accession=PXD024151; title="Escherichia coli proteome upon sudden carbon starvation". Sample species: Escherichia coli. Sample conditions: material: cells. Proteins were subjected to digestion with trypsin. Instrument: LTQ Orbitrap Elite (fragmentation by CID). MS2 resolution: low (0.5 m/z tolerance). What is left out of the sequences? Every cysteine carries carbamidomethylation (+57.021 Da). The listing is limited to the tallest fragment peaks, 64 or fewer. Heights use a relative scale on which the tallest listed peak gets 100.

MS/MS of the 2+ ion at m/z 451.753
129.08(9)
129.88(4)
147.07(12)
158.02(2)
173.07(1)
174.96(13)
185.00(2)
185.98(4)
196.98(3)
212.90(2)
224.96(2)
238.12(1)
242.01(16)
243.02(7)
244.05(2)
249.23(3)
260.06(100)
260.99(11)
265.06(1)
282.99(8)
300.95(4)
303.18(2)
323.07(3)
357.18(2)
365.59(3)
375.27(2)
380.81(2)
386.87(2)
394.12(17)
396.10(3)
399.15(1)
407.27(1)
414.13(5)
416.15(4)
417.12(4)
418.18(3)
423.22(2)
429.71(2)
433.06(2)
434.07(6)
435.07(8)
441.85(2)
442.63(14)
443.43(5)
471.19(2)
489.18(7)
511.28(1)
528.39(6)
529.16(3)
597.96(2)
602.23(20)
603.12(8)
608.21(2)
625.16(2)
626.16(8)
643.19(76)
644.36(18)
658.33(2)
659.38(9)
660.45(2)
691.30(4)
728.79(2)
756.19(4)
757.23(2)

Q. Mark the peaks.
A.
ion	m/z
y1	147.07
y2	260.06
y4	489.18
y5	602.23
y6 2+	365.59
y7 2+	394.12
b4	414.13
b6	643.19
y1-H2O	129.08
y2-H2O	242.01
y4-H2O	471.19
b3-H2O	282.99
b4-H2O	396.10
b6-H2O	625.16
b6-NH3	626.16
p-H2O 2+	442.63
y5 isotope	603.12
b6 isotope	644.36

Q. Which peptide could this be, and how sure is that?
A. DGKLNDLK
Est. probability: 0.99

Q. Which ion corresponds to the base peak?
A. m/z 260.06: y2, the last 2 residues (LK), charge 1+.

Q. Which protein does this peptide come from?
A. Protein UshA (ushA, P07024), residues 472 to 479.

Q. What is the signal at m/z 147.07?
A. Peak at m/z 147.07, assigned y1: the last residue (K), charge 1+.